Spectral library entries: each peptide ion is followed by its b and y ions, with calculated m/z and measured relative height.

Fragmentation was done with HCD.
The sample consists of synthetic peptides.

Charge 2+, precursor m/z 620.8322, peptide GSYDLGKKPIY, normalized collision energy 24
```
145.061/6.0 b2+
182.081/10.0 y1+
295.165/5.0 y2+
308.124/4.0 b3+
392.218/45.0 y3+
409.760/6.0 y7++
423.151/53.0 b4+
467.274/19.0 y8++
520.313/28.0 y4+
530.295/100.0 b10++
536.235/29.0 b5+
548.805/53.0 y9++
592.322/19.0 y10++
593.257/8.0 b6+
648.408/9.0 y5+
705.429/78.0 y6+
721.352/7.0 b7+
818.513/41.0 y7+
849.446/48.0 b8+
933.540/26.0 y8+
1059.583/8.0 b10+
```

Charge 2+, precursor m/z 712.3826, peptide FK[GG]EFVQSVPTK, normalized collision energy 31
```
147.113/24.0 y1+
248.160/11.0 y2+
345.213/100.0 y3+
390.214/14.0 b2+
444.282/8.0 y4+
519.256/18.0 b3+
531.314/12.0 y5+
638.848/13.0 y10++
659.372/11.0 y6+
666.325/8.0 b4+
758.441/13.0 y7+
765.393/12.0 b5+
905.509/21.0 y8+
980.484/5.0 b7+
1034.552/49.0 y9+
1079.552/10.0 b8+
1277.652/15.0 b10+
```

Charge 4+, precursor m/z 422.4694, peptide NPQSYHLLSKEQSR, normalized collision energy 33
```
175.119/31.0 y1+
262.151/90.0 y2+
324.177/7.0 y5++
366.540/5.0 y9+++
367.693/12.0 y6++
390.210/100.0 y3+
424.235/17.0 y7++
449.905/4.0 y11+++
480.777/11.0 y8++
492.592/2.0 y12+++
519.252/96.0 y4+
524.943/14.0 y13+++
549.307/16.0 y9++
630.838/2.0 y10++
647.347/11.0 y5+
674.354/12.0 y11++
734.379/32.0 y6+
738.384/6.0 y12++
847.463/22.0 y7+
960.547/8.0 y8+
1097.606/2.0 y9+
```

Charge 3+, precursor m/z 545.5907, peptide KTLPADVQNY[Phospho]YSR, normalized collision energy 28
```
175.119/8.0 y1+
220.647/1.0 b4++
230.150/3.0 b2+
262.151/14.0 y2+
313.679/4.0 b6++
343.234/19.0 b3+
363.213/1.0 b7++
391.647/10.0 y5++
425.214/27.0 y3+
440.287/1.0 b4+
455.676/11.0 y6++
505.211/4.0 y7++
511.324/9.0 b5+
605.779/1.0 b10++
626.351/100.0 b6+
646.769/18.0 y10++
668.244/33.0 y4+
703.311/3.0 y11++
725.419/29.0 b7+
782.287/93.0 y5+
853.478/8.0 b8+
910.345/4.0 y6+
967.521/3.0 b9+
1009.414/2.0 y7+
1124.441/2.0 y8+
```

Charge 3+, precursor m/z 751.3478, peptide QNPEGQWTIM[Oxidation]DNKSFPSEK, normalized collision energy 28
```
147.113/5.3 y1+
243.109/35.1 b2+
460.240/26.3 y4+
468.743/3.5 y8++
526.256/5.3 y9++
599.774/8.8 y10++
607.309/3.5 y5+
656.316/7.0 y11++
694.341/8.8 y6+
706.840/21.1 y12++
799.880/31.6 y13++
863.909/5.3 y14++
892.420/35.1 y15++
936.479/7.0 y8+
956.941/8.8 y16++
1005.467/100.0 y17++
1051.505/5.3 y9+
1198.541/7.0 y10+
1412.673/3.5 y12+
```

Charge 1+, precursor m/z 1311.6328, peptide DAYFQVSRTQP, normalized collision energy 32
```
345.177/2.0 y3+
350.135/26.0 b3+
497.203/16.0 b4+
501.278/4.0 y4+
588.310/6.0 y5+
625.262/21.0 b5+
687.378/7.0 y6+
724.330/18.0 b6+
811.362/5.0 b7+
815.437/5.0 y7+
962.505/4.0 y8+
967.463/16.0 b8+
1068.511/5.0 b9+
1125.569/2.0 y9+
1196.606/100.0 y10+
```

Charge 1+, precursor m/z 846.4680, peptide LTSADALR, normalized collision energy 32
```
175.119/56.0 y1+
215.139/6.0 b2+
288.203/8.0 y2+
359.240/100.0 y3+
474.267/8.0 y4+
488.235/12.0 b5+
559.272/12.0 b6+
```

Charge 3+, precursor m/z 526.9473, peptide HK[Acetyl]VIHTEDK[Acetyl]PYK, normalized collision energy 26
```
147.113/33.0 y1+
308.172/9.0 b2+
310.176/7.0 y2+
329.195/62.0 b5++
379.719/23.0 b6++
407.229/29.0 y3+
444.240/9.0 b7++
461.729/20.0 y7++
501.754/48.0 b8++
520.324/23.0 b4+
530.259/10.0 y8++
577.334/28.0 y4+
586.807/100.0 b9++
635.333/25.0 b10++
636.335/26.0 y10++
657.383/8.0 b5+
692.361/18.0 y5+
716.865/27.0 b11++
721.388/55.0 y11++
821.404/38.0 y6+
922.452/64.0 y7+
1172.606/15.0 b9+
```

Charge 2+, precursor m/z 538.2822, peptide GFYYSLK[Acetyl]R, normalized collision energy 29
```
175.119/9.0 y1+
205.097/19.0 b2+
345.224/9.0 y2+
368.160/20.0 b3+
436.237/9.0 y6++
458.309/15.0 y3+
509.771/6.0 y7++
545.341/92.0 y4+
708.404/100.0 y5+
871.467/62.0 y6+
```

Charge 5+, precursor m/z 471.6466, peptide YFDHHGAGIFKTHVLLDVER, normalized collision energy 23
```
175.119/14.1 y1+
202.119/7.8 y3++
259.632/6.2 y4++
304.162/46.9 y2+
311.139/6.2 b2+
316.174/6.2 y5++
350.646/3.1 b5++
372.716/7.8 y6++
403.230/45.3 y3+
414.675/4.7 b7++
422.250/1.6 y7++
426.166/6.2 b3+
443.186/6.2 b8++
452.926/3.1 y11+++
499.728/15.6 b9++
504.577/51.6 b13+++
518.257/100.0 y4+
537.600/87.5 b14+++
541.304/6.2 y9++
552.314/9.4 y15+++
573.262/4.7 b10++
575.295/54.7 b15+++
598.000/6.2 y16+++
605.351/6.2 y10++
612.990/4.7 b16+++
631.341/79.7 y5+
651.332/45.3 b17+++
678.885/6.2 y11++
744.425/14.1 y6+
756.363/4.7 b13++
805.897/6.2 b14++
998.448/3.1 b9+
```

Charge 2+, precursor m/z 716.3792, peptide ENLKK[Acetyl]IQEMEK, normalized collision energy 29
```
147.113/45.0 y1+
244.093/53.0 b2+
276.155/22.0 y2+
357.177/20.0 b3+
407.196/44.0 y3+
513.285/18.0 b8++
536.238/22.0 y4+
538.294/25.0 y8++
594.836/43.0 y9++
651.858/17.0 y10++
655.377/15.0 b5+
664.297/24.0 y5+
777.381/54.0 y6+
947.487/100.0 y7+
1025.563/18.0 b8+
1075.582/42.0 y8+
1188.666/15.0 y9+
```

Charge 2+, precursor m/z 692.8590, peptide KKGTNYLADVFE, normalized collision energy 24
```
148.060/18.0 y1+
257.197/3.0 b2+
295.129/100.0 y2+
394.197/9.0 y3+
403.232/1.0 b7++
415.266/1.0 b4+
438.751/2.0 b8++
496.264/30.0 b9++
509.224/3.0 y4+
529.309/3.0 b5+
545.798/52.0 b10++
580.261/3.0 y5+
619.332/72.0 b11++
692.373/51.0 b6+
805.457/11.0 b7+
876.494/11.0 b8+
991.521/20.0 b9+
1090.589/67.0 b10+
1237.658/8.0 b11+
1256.616/1.0 y11+
```

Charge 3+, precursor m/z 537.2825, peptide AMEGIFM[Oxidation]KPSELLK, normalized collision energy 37
```
147.113/53.0 y1+
203.085/47.0 b2+
260.197/30.0 y2+
332.127/3.0 b3+
343.708/3.0 y6++
373.281/14.0 y3+
389.149/2.0 b4+
407.755/5.0 y7++
481.273/10.0 y8++
502.324/5.0 y4+
554.807/24.0 y9++
589.356/8.0 y5+
611.349/4.0 y10++
639.860/11.0 y11++
686.408/100.0 y6+
704.381/9.0 y12++
769.901/1.0 y13++
814.503/33.0 y7+
961.539/11.0 y8+
1108.607/10.0 y9+
```